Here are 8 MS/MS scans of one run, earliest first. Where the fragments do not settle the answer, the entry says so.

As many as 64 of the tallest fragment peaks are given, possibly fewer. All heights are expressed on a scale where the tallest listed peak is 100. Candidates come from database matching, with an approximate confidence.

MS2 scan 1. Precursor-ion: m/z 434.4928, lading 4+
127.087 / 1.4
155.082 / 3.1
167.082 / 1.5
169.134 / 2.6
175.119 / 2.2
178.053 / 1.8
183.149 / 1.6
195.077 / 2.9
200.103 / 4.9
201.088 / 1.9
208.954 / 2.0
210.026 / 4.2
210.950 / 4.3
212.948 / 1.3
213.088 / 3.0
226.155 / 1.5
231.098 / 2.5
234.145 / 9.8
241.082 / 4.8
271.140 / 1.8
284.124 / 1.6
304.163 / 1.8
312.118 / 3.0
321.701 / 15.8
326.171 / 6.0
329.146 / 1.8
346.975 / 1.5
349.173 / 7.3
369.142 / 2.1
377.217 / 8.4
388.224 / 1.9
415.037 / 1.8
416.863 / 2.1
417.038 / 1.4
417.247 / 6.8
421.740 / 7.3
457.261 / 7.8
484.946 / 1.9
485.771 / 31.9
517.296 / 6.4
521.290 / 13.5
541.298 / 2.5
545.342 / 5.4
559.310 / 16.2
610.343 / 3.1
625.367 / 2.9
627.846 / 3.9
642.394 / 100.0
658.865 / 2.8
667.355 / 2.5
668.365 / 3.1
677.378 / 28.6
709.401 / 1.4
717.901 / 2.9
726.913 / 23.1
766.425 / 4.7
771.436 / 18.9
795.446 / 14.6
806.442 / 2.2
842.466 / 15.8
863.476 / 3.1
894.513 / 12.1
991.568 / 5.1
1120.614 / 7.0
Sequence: AGGPVVRPQEGKPIN[+0.9840]SK [90%]
Modified residues: deamidation on N15; Theoretical neutral mass: 1733.9424 Da; Error: -0.2 ppm; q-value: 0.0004; Taxon: Chlamydomonas reinhardtii; Residues the ladder does not order: A1-G3, R7-K12, P13-I14, S16-K17
What each peak is: y2 = 234.145; y3 = 349.173; y5 = 559.310; y11^2 = 627.846; y12^2 = 677.378; y13^2 = 726.913; y13^3 = 484.946; y14^3 = 517.296; y14^4 = 388.224; y5-H2O = 541.298; int(PIN[+0.9840]) = 326.171

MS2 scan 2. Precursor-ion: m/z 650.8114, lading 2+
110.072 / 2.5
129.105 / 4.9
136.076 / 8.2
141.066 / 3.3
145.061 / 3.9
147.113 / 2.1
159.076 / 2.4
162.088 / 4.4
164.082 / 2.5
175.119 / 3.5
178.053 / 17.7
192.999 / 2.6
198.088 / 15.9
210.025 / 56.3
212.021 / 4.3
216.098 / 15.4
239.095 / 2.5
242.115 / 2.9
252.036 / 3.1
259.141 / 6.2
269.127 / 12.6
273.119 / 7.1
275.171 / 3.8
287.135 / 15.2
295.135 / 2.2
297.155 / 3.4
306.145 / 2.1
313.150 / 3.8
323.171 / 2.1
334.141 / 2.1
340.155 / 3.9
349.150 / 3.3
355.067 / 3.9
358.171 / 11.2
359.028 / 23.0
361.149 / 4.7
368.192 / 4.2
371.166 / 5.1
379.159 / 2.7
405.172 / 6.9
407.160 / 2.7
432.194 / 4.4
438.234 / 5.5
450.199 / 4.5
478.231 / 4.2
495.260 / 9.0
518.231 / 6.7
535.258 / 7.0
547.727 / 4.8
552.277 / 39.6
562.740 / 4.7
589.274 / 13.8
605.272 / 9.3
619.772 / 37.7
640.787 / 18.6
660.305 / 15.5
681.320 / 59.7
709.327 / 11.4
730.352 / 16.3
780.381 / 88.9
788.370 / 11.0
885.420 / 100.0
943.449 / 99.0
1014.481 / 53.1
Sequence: ASGAAYVEGGYQK [99%]
Modified residues: none; Theoretical neutral mass: 1299.6095 Da; Error: -1.0 ppm; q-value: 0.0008; Taxon: Chlamydomonas reinhardtii; Peptide ends: one end was not made by the enzyme; Residues the ladder does not order: A1-S2
What each peak is: y1 = 147.113; y2 = 275.171; y3 = 438.234; y4 = 495.260; y5 = 552.277; y6 = 681.320; y7 = 780.381; y8 = 943.449; y9 = 1014.481; b2 = 159.076; b3 = 216.098; b4 = 287.135; b5 = 358.171; y4-NH3 = 478.231; b2-H2O = 141.066; b3-H2O = 198.088; b4-H2O = 269.127; a4 = 259.141; int(SG) = 145.061; int(AAY) = 306.145; int(GYQ) = 349.150; Y immonium = 136.076

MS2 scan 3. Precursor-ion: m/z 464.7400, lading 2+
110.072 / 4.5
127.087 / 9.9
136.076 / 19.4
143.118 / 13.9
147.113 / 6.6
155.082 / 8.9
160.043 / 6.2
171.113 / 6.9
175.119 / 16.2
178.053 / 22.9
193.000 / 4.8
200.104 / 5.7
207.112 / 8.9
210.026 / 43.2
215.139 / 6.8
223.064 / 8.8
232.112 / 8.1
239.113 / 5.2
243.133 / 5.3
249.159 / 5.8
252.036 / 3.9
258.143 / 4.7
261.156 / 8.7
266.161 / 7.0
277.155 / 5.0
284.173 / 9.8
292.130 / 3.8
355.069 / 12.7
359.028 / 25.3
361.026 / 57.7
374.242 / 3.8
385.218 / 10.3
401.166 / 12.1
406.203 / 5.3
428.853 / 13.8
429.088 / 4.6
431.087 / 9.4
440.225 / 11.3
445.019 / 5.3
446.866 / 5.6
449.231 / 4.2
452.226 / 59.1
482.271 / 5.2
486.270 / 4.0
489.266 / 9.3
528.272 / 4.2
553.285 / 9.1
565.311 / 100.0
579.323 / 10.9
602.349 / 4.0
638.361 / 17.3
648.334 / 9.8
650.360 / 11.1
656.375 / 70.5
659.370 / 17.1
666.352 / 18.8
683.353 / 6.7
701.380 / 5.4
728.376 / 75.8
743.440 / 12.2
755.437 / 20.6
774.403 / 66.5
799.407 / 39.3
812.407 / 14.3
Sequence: GAAYLYNR isolated at M+1 [99%]
Modified residues: none; Theoretical neutral mass: 926.4610 Da; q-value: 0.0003; Taxon: Chlamydomonas reinhardtii; Residues the ladder does not order: G1-A2, Y6-N7
What each peak is: y1 = 175.119; y3 = 452.226; y4 = 565.311; y5 = 728.376; y6 = 799.407; b3 = 200.104; Y immonium = 136.076

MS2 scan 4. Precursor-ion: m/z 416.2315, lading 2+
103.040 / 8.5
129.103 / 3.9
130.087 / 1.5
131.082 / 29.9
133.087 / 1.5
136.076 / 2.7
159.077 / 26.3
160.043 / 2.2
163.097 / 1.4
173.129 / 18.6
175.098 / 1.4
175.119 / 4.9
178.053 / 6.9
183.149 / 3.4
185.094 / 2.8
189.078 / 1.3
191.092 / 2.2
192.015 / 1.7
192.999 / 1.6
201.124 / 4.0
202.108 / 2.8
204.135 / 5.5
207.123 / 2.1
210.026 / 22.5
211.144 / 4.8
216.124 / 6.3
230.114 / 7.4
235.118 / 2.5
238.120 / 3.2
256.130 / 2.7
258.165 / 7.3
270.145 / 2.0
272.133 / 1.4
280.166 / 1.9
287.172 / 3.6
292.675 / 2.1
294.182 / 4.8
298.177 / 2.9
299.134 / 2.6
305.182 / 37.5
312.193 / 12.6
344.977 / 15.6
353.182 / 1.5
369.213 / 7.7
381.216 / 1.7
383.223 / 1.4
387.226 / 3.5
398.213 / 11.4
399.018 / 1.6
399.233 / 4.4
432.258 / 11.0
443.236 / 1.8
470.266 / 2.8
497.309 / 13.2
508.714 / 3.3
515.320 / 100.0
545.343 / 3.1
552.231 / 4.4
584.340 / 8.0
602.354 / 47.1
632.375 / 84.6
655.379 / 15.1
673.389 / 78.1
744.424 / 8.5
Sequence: SAASPLTGK [99%]
Modified residues: none; Theoretical neutral mass: 830.4498 Da; Error: -1.6 ppm; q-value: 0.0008; Taxon: Chlamydomonas reinhardtii; Peptide ends: one end was not made by the enzyme; Residues the ladder does not order: P5-L6, G8-K9
What each peak is: y2 = 204.135; y3 = 305.182; y5 = 515.320; y5^2 = 258.165; y6 = 602.354; y7 = 673.389; y8 = 744.424; b2 = 159.077; b3 = 230.114; y1-H2O = 129.103; y1-NH3 = 130.087; y3-H2O = 287.172; y4-NH3^2 = 201.124; y5-H2O = 497.309; y6-H2O = 584.340; y6-H2O^2 = 292.675; y7-H2O = 655.379; b4-H2O = 299.134; a2 = 131.082; int(PL-CO) = 183.149; int(SP) = 185.094; int(PL) = 211.144; int(ASP-H2O) = 238.120; int(ASP) = 256.130; int(SPL-H2O) = 280.166; int(PLT-H2O) = 294.182; int(SPL) = 298.177; int(PLT) = 312.193; int(ASPL) = 369.213

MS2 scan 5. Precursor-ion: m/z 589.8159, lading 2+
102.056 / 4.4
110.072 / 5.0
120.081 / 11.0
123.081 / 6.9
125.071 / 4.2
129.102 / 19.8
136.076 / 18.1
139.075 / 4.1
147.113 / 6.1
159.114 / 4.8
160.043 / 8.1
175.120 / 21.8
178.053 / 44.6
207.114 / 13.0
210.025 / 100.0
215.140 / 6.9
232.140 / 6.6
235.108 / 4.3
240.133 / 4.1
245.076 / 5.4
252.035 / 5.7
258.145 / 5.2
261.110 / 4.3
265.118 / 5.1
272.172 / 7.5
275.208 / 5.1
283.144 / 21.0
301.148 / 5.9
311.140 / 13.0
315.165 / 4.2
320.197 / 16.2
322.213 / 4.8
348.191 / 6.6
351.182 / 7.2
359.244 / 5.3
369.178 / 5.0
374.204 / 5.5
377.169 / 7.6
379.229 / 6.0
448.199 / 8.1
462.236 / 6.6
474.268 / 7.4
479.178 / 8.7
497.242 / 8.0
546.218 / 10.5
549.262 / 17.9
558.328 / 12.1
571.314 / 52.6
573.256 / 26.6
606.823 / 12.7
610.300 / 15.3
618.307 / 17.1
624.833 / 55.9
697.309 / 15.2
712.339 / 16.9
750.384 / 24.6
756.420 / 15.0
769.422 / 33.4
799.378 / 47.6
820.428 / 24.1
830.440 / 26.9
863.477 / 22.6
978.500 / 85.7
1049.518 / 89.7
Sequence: KADIFEDAIR isolated at M+1 [99%]
Modified residues: none; Theoretical neutral mass: 1176.6139 Da; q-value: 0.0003; Taxon: Chlamydomonas reinhardtii; Residues the ladder does not order: F5-E6, A8-I9
What each peak is: y1 = 175.120; y3 = 359.244; y4 = 474.268; y6 = 750.384; y7 = 863.477; y8 = 978.500; y9 = 1049.518; b3 = 315.165; E immonium = 102.056; F immonium = 120.081

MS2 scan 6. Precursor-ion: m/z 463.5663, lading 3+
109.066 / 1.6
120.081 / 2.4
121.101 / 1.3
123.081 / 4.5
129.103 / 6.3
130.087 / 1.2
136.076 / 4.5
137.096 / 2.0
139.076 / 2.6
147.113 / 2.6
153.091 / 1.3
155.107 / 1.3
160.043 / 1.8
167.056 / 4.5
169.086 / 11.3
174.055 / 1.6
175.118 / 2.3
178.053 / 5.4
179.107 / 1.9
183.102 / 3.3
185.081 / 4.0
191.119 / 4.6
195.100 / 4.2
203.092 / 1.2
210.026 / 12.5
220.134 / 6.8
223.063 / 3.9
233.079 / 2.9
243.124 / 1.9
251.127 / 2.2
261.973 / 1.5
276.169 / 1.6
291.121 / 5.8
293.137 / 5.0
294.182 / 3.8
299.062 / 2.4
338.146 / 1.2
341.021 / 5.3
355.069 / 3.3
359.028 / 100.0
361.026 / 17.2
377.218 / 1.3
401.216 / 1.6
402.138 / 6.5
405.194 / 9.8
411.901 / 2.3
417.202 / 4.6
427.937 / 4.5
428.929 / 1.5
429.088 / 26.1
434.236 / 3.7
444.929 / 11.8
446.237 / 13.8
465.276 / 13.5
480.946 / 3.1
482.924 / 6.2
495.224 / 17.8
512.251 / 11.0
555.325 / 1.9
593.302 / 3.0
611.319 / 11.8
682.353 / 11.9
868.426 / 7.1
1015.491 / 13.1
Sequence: SGTKFGEAVW[+31.9898]FK [90%]
Modified residues: dioxidation on W10; Theoretical neutral mass: 1387.6772 Da; Error: -0.1 ppm; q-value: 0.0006; Residues the ladder does not order: S1-K4, G6-E7
What each peak is: y1 = 147.113; y2 = 294.182; y3 = 512.251; y4 = 611.319; y5 = 682.353; y7 = 868.426; y8 = 1015.491; y1-H2O = 129.103; y1-NH3 = 130.087; y2-H2O = 276.169; y3-NH3 = 495.224; F immonium = 120.081

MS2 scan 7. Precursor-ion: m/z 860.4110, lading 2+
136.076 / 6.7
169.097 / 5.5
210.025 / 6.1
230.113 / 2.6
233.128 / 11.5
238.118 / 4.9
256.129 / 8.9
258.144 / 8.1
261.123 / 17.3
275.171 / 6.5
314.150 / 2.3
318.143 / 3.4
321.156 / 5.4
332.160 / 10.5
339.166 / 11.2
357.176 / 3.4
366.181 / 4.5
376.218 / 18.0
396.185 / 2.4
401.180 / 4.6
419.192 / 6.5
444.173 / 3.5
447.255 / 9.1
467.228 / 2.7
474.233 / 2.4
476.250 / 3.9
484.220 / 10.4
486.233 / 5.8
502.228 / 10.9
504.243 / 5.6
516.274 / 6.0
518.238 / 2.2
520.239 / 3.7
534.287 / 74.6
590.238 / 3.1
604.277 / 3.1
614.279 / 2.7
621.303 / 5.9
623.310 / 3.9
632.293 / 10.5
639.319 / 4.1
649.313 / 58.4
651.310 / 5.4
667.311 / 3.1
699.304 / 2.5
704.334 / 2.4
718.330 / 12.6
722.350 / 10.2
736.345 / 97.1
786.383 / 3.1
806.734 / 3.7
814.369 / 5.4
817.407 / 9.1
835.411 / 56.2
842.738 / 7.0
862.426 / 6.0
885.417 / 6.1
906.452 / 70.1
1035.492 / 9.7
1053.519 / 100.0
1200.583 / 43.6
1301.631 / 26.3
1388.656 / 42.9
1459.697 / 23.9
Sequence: YPASTFFAVSN[+0.9840]SATQK [99%]
Modified residues: deamidation on N11; Theoretical neutral mass: 1718.8152 Da; Error: -4.5 ppm; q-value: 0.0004; Taxon: Chlamydomonas reinhardtii; Residues the ladder does not order: Y1-P2, Q15-K16
What each peak is: y2 = 275.171; y3 = 376.218; y4 = 447.255; y5 = 534.287; y6 = 649.313; y7 = 736.345; y8 = 835.411; y9 = 906.452; y10 = 1053.519; y11 = 1200.583; y12 = 1301.631; y13 = 1388.656; y14 = 1459.697; b2 = 261.123; b3 = 332.160; b4 = 419.192; b5 = 520.239; b6 = 667.311; b7 = 814.369; b8 = 885.417; y2-NH3 = 258.144; y5-H2O = 516.274; y6-NH3 = 632.293; y7-H2O = 718.330; y8-H2O = 817.407; b3-H2O = 314.150; b4-H2O = 401.180; b5-H2O = 502.228; a2 = 233.128; a7 = 786.383; int(PA) = 169.097; int(TQ) = 230.113; int(PAS-H2O) = 238.118; int(PAS) = 256.129; int(PAST) = 357.176; int(FFA) = 366.181; int(TFFA) = 467.228; int(PASTF) = 504.243; int(PASTFF) = 651.310; Y immonium = 136.076

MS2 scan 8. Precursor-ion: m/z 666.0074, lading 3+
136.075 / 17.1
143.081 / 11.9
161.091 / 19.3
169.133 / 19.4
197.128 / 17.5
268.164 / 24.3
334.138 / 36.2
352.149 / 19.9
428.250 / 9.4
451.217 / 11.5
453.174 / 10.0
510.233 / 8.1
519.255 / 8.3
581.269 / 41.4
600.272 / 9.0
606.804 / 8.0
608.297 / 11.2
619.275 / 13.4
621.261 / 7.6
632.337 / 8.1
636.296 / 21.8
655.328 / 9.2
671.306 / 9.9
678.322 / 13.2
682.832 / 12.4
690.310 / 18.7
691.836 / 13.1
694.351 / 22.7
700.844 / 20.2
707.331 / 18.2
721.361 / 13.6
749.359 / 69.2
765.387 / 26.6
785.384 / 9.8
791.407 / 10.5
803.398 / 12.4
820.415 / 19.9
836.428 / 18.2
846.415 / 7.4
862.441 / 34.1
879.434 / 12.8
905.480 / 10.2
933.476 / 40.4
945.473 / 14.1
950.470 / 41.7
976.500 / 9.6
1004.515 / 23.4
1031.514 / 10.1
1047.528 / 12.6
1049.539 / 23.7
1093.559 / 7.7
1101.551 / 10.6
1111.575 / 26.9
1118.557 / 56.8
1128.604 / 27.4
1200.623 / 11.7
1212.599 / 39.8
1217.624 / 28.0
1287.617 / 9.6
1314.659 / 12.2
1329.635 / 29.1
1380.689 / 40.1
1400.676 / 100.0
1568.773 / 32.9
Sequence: AAAASRAC[+57.0215]RTGAVAVSATM[+15.9949]R isolated at M+2 [35%]
What each peak is: y5 = 581.269; b2 = 143.081; b14 = 1314.659; y12-H2O = 1217.624; y15-NH3^2 = 803.398; y16-H2O^2 = 846.415

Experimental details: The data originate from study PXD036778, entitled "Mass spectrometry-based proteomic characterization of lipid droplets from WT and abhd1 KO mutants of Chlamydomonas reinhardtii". Source organism: Chlamydomonas reinhardtii. Lipid droplets isolated by sucrose gradient flotation from French-press lysed N-starved cells, detergent and salt washed, trypsin digested, nanoLC-MS/MS on Q Exactive HF, label-free. Sample conditions: material: isolated lipid droplets; treatment: nitrogen starvation; genotype: wild type. The enzyme used for digestion was trypsin. Instrument: Q Exactive HF.